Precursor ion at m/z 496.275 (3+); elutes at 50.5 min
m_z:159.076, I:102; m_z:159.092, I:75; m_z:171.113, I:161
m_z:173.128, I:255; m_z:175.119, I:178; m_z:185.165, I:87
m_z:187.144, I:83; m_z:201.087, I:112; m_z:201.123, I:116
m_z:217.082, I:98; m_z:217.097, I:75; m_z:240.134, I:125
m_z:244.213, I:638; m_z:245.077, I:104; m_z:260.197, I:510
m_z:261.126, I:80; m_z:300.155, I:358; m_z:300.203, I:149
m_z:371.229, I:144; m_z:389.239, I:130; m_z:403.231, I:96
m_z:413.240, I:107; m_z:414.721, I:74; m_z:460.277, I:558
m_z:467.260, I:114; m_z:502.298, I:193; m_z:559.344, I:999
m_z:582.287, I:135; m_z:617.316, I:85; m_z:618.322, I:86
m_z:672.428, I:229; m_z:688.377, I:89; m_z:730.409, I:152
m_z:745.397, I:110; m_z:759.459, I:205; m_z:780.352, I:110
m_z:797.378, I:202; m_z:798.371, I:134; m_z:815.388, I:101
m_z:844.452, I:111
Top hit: QKQVDESIVAEIK, probability 99%
Modifications: none; Formula: C64H111N17O23; Calculated mass: 1485.8039 Da; Matched intensity: 64%; Bond coverage: 6 of 12; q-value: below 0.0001; Precursor neutral mass: 1485.803 Da
Marked peaks: [(171.113, "internal VA"), (173.128, "internal SI-28"), (201.087, "internal AE"), (201.123, "internal SI"), (217.082, "internal ES"), (240.134, "b2-17"), (245.077, "internal DE"), (260.197, "y2"), (300.155, "internal VAE"), (371.229, "y3-18"), (389.239, "y3"), (413.240, "internal IVAE"), (460.277, "y4"), (467.260, "b4-17"), (559.344, "y5"), (582.287, "b5-17"), (672.428, "y6"), (759.459, "y7"), (797.378, "b7-18"), (815.388, "b7")]

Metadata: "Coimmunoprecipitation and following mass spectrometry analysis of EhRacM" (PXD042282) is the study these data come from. Organism of origin: Entamoeba histolytica HM-1:IMSS. Sample conditions: strain: HM-1:IMSS; material: trophozoites; genotype: HA-EhRacM overexpression; treatment: DSP crosslinking; medium: BIS medium; extract: anti-HA co-immunoprecipitation eluate. The peptides come from proteins digested with trypsin. Instrument for these spectra: Orbitrap Fusion Lumos.